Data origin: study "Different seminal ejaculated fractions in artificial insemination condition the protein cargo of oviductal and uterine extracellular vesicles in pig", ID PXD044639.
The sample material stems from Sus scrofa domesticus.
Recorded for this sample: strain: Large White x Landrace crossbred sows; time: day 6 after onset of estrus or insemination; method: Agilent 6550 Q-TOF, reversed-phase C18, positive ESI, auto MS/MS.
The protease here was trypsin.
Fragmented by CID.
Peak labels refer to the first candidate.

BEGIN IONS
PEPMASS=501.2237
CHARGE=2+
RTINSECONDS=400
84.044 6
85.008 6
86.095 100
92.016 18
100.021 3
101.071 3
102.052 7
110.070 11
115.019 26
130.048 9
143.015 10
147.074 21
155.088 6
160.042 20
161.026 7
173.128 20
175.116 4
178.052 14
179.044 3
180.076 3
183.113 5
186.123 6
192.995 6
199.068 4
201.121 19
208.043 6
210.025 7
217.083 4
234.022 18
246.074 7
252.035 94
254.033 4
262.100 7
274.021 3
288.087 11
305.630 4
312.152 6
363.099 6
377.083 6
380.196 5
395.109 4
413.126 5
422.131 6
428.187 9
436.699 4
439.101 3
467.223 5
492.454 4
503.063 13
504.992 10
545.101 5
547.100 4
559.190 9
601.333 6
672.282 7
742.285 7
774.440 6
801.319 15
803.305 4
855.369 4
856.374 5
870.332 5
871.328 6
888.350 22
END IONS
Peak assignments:
| m/z | ion |
|---|---|
| 86.10 | imm(L/I) |
| 888.35 | y7+ |
| 147.07 | y1+ |
| 173.13 | a2+ |
| 201.12 | b2+ |
| 801.32 | y6+ |
| 110.07 | imm(H) |
| 130.05 | y1-NH3+ |
| 428.19 | b7++ |
| 559.19 | y4+ |
| 262.10 | y2+ |
| 672.28 | y5+ |
| 84.04 | imm(E-H2O) |
| 312.15 | b3-H2O+ |
| 871.33 | y7-NH3+ |
| 422.13 | y3+ |
| 870.33 | y7-H2O+ |
| 467.22 | int(SELH) |
| 183.11 | b2-H2O+ |
| 217.08 | int(SE) |
| 855.37 | b7+ |
| 101.07 | imm(Q) |
ID: LSELHC[Carbamidomethyl]DQ
Match confidence: 0.99
PTMs: carbamidomethylation on C6; Molecular formula: C40H64N12O16S; Theoretical neutral mass: 1000.4284 Da; Explained intensity: 43%; Precursor neutral mass: 1000.433 Da